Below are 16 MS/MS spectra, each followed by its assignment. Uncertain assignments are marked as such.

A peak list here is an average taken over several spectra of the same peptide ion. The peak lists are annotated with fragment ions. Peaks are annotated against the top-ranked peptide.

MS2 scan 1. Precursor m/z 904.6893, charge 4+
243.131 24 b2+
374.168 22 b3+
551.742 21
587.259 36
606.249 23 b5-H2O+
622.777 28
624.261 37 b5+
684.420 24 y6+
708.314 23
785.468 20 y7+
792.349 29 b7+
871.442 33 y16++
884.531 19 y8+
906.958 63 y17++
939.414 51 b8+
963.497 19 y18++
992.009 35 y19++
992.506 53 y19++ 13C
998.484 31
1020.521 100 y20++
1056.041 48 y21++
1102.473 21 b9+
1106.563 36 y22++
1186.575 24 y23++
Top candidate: IEMYSPAFYAAC[Carbamidomethyl]TAGGIASC[Carbamidomethyl]GLTHMAVTPLDLVK
Reliability: high, 99%
Also possible: none found

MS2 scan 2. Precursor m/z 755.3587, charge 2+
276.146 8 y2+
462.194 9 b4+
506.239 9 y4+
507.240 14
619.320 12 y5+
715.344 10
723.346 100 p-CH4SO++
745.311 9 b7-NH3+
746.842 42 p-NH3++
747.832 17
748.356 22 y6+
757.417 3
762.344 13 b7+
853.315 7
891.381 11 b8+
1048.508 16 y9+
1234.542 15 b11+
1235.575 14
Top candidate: KM[Oxidation]DATAQELTEEK
Reliability: high, 99%
Also possible: none found

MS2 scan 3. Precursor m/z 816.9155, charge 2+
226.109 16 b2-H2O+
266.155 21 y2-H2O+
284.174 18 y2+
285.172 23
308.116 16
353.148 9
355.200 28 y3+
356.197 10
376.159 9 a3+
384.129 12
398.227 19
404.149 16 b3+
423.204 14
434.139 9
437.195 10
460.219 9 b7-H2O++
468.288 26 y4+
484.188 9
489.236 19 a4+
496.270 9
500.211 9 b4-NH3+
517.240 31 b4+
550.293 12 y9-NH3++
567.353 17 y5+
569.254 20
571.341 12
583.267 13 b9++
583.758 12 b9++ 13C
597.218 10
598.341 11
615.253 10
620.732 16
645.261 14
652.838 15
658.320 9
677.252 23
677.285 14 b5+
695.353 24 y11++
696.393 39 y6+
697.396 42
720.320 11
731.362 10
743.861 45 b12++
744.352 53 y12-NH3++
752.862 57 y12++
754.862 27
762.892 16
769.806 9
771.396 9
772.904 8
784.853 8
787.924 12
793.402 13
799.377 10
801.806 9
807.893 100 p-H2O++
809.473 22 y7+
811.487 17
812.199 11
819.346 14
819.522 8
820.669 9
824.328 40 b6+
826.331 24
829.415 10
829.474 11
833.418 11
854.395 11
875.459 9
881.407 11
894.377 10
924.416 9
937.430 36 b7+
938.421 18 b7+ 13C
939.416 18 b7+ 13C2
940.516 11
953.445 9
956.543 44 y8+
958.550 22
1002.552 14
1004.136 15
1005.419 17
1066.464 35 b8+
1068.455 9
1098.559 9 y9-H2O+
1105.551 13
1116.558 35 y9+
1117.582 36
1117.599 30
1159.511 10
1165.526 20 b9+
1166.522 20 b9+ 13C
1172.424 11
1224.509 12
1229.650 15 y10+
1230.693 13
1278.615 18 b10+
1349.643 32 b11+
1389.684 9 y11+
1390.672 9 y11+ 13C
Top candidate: KDC[Carbamidomethyl]LC[Carbamidomethyl]FIEVIAHK
Reliability: high, 99%
Also possible: none found

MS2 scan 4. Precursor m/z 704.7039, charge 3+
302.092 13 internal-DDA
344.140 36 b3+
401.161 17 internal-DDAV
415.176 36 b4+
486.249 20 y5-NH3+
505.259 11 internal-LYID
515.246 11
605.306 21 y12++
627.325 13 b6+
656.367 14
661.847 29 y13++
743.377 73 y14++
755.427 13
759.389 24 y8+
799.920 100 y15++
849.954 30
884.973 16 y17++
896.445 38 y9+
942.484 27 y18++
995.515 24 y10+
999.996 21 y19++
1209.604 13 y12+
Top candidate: LDDAVLYIDVVHANAAEGVK
Reliability: high, 99%
Also possible: none found

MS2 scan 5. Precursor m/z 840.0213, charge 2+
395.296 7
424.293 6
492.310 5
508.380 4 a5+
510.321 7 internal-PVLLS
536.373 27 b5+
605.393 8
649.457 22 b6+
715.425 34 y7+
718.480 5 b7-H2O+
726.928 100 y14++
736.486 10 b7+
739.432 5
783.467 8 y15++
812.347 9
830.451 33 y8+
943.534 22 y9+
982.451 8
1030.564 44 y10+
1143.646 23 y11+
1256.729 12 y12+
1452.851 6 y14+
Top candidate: ILPVLLSLDPASSIIK
Reliability: high, 99%
Also possible: none found

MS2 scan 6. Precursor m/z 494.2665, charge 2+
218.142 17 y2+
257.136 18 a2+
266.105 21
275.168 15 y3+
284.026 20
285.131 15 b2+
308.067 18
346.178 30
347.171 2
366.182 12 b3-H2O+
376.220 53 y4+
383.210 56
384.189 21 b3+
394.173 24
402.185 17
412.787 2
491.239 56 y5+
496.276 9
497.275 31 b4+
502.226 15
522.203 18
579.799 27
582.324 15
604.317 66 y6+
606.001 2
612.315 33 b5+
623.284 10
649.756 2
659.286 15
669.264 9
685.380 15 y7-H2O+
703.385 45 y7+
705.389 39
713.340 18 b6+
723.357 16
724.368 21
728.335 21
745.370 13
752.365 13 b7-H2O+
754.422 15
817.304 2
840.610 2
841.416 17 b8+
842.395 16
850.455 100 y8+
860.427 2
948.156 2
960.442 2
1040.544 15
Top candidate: HFVLN[Deamidated]TGAK
Reliability: high, 99%
Also possible: none found

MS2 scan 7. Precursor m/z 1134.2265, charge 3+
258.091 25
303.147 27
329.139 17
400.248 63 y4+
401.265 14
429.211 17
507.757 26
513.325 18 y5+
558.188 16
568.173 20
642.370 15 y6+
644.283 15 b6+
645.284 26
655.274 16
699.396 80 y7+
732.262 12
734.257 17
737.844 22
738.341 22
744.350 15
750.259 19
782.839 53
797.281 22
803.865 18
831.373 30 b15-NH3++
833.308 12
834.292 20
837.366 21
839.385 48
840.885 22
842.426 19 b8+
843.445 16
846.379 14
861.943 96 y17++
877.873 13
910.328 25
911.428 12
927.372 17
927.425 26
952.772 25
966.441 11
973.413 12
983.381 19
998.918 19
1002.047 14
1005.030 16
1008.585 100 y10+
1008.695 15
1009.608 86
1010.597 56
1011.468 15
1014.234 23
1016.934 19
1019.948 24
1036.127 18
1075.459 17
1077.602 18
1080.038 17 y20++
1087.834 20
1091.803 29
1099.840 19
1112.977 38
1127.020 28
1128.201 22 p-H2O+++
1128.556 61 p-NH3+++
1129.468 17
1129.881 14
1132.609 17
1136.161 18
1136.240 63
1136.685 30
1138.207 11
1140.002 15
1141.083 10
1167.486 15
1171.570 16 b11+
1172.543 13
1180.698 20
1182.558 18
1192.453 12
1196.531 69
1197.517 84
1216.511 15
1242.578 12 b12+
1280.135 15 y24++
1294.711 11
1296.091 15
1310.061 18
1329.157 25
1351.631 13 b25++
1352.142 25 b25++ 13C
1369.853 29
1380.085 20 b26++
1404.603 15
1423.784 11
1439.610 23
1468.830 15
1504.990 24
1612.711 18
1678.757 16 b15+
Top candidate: KEEGAEVVAEQ[Deamidated]AC[Carbamidomethyl]YLPC[Carbamidomethyl]TADGLPVIGEIPGVK
Reliability: fairly high, 90%
Also possible: none found

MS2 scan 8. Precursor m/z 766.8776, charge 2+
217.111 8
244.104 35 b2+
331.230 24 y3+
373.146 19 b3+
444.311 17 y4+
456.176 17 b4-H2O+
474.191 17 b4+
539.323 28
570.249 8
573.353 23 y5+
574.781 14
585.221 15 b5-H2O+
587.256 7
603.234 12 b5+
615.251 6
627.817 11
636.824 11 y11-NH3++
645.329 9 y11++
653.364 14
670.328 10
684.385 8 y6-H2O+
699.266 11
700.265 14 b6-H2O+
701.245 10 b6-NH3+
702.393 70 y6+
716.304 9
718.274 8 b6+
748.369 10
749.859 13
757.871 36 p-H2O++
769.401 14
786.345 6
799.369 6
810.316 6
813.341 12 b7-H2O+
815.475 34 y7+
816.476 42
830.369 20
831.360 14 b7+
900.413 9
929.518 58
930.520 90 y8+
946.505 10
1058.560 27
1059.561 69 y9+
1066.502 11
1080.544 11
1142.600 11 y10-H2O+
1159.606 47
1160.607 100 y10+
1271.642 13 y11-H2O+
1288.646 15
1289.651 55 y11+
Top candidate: GWETEN[Deamidated]IEEIALK
Reliability: high, 99%
Also possible: none found

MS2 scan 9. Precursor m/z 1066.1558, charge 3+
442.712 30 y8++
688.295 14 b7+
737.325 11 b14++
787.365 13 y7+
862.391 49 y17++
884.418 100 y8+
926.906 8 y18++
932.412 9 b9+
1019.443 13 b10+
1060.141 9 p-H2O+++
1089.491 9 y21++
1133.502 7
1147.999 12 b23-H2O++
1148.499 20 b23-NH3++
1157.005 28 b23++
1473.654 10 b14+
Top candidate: HVSGGYSPFSPDLEPN[Deamidated]GSDGPTLPPPTEMGR
Reliability: low, 60%
Also possible: none found

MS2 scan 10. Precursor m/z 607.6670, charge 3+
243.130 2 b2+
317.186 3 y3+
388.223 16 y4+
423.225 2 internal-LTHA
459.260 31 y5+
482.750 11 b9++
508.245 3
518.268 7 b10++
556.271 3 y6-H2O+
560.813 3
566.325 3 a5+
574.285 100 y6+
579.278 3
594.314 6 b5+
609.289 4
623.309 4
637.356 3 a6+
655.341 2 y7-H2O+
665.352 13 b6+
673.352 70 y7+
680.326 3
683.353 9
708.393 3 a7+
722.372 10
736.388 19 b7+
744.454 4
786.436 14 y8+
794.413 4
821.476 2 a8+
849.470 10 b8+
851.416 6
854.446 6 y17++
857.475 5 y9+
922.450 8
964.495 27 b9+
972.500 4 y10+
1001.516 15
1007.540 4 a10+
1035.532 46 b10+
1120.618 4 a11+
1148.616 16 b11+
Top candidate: LELTHAALDALVDAAAAR
Reliability: high, 99%
Also possible: none found

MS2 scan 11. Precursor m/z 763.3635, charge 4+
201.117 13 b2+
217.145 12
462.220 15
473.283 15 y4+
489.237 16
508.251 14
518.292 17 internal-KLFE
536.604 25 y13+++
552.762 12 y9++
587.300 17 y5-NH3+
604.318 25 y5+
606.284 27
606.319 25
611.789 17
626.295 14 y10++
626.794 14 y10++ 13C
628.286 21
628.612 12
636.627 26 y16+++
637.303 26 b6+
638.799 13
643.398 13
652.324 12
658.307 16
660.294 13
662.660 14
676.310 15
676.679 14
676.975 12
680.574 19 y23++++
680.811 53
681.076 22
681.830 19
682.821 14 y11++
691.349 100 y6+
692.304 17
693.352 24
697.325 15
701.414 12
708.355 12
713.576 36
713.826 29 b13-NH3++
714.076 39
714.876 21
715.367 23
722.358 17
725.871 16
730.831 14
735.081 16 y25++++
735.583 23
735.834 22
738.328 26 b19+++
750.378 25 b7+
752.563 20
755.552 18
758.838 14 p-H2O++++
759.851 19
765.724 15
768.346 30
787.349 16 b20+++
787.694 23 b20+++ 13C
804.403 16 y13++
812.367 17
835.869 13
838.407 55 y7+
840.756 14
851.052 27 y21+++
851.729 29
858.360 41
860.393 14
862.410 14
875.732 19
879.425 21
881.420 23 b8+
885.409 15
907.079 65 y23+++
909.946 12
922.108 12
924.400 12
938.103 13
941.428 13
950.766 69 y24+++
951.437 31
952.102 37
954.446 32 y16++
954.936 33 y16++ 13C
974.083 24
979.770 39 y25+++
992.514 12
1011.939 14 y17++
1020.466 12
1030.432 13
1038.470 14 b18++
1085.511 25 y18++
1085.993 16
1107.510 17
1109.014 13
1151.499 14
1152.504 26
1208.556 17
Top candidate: ISMPAHLMFDGQDDKLFEHFSMVAQR
Reliability: high, 99%
Also possible: none found

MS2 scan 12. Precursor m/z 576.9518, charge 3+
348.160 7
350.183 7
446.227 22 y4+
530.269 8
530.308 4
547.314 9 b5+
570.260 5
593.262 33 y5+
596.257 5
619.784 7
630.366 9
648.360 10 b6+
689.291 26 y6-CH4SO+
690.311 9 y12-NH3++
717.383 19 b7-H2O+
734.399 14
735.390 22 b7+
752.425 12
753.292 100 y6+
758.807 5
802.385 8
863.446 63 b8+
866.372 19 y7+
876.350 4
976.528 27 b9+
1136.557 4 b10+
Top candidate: KFGITTSQIC[Carbamidomethyl]M[Oxidation]VGDR
Reliability: high, 99%
Also possible: none found

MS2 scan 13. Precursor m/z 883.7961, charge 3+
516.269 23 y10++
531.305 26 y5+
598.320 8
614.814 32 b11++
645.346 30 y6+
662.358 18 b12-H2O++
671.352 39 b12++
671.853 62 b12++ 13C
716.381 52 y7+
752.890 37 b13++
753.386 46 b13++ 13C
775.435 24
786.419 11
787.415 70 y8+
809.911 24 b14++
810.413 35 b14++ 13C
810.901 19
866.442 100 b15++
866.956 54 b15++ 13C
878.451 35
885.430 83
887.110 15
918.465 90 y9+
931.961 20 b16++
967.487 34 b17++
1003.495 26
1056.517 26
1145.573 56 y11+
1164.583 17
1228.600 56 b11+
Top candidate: KRPTIGEVESMLYNIMAANSPVTK
Reliability: fairly high, 90%
Also possible: none found

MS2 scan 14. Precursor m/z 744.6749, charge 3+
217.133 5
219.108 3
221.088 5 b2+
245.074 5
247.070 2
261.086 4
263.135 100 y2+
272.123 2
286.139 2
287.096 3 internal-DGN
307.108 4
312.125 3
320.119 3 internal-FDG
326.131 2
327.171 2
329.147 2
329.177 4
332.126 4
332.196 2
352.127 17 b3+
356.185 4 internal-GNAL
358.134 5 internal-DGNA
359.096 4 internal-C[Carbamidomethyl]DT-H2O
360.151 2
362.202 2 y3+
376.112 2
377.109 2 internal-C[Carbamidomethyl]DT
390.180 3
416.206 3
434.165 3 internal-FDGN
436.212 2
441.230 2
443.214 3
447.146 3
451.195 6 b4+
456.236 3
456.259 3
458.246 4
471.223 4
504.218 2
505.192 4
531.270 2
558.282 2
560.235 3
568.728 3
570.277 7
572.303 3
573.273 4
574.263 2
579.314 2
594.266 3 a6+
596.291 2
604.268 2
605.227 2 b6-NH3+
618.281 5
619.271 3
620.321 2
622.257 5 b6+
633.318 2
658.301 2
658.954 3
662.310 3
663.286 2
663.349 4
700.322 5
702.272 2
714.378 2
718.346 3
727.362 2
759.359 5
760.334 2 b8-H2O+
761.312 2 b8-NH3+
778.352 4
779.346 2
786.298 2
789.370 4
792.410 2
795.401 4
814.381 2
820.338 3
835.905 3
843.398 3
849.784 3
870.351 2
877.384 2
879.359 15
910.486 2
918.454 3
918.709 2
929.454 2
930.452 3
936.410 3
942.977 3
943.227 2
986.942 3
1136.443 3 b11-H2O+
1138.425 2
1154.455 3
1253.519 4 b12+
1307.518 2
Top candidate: GYMVGNGVC[Carbamidomethyl]DTVFDGNALVPF
Reliability: fairly high, 90%
Also possible: none found

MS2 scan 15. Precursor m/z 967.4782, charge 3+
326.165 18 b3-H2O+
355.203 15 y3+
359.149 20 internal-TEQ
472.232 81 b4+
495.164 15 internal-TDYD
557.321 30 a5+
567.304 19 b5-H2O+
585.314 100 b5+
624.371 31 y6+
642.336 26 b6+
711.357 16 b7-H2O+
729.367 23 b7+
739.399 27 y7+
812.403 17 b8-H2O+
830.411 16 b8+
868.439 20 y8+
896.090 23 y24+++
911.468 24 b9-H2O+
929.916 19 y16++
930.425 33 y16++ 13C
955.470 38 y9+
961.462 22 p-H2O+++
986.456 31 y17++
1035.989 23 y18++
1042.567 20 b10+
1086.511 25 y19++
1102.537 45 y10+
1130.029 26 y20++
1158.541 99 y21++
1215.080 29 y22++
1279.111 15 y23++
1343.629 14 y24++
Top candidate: ITEQLGSTVITDYDYVFSEN[Deamidated]GLVAHK
Reliability: high, 99%
Also possible: none found

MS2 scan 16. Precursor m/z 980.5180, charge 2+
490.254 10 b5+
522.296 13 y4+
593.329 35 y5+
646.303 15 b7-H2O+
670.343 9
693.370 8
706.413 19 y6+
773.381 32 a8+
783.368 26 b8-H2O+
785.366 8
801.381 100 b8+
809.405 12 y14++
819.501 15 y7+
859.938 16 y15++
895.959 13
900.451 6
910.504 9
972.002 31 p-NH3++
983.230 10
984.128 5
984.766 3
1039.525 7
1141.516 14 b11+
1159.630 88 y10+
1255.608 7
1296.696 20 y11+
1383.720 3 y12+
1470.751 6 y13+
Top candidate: LGATFSSHPNELIALFSR
Reliability: high, 99%
Also possible: none found

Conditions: The sample is from Zea mays. Ion dissociation was performed by CID.